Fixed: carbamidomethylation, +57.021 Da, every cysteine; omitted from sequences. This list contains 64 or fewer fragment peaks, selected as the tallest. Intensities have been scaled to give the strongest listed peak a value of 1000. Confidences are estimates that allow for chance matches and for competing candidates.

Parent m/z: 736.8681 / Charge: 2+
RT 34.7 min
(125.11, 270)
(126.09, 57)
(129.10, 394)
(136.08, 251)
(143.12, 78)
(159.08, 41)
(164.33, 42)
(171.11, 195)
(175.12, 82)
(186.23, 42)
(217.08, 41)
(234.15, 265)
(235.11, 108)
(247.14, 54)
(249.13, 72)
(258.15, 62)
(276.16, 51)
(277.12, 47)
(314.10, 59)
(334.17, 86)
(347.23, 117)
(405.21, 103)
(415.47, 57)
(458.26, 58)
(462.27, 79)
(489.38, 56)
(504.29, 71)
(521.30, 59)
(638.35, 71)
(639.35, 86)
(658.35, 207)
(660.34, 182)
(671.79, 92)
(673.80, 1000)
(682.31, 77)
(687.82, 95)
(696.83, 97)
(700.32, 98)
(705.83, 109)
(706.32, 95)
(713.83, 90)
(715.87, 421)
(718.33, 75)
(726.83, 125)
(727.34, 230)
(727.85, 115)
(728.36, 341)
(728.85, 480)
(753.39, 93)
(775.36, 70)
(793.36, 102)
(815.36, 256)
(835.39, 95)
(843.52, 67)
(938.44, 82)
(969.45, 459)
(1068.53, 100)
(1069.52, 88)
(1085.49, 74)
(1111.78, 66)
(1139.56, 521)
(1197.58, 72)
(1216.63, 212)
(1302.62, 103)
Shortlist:
1. (ac)-KYAVTDDYQLSK | 0.99
Modified residues: acetylation on the N-terminus | Error: +1.5 ppm | Bond coverage: 8 of 11 | Protein match: MAP kinase-activated protein kinase 3 (MAPKAPK3, Q16644) | Position in protein: 36-47 | Taxon: Homo sapiens | Precursor neutral mass: 1471.722 Da
Marked peaks:
* 234.15 = y2
* 347.23 = y3
* 638.35 = y5
* 753.39 = y6
* 969.45 = y8
* 1068.53 = y9
* 1139.56 = y10
* 1302.62 = y11
* 171.11 = b1
* 334.17 = b2
* 405.21 = b3
* 504.29 = b4
* 835.39 = b7
* 129.10 = y1-18
* 458.26 = y4-17
* 143.12 = a1
* 727.85 = parent-18^2+
* 728.36 = parent-17^2+
* 136.08 = imm(Y)

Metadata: This one is from Homo sapiens. The peptides result from digestion with trypsin. How were the ions fragmented? By HCD.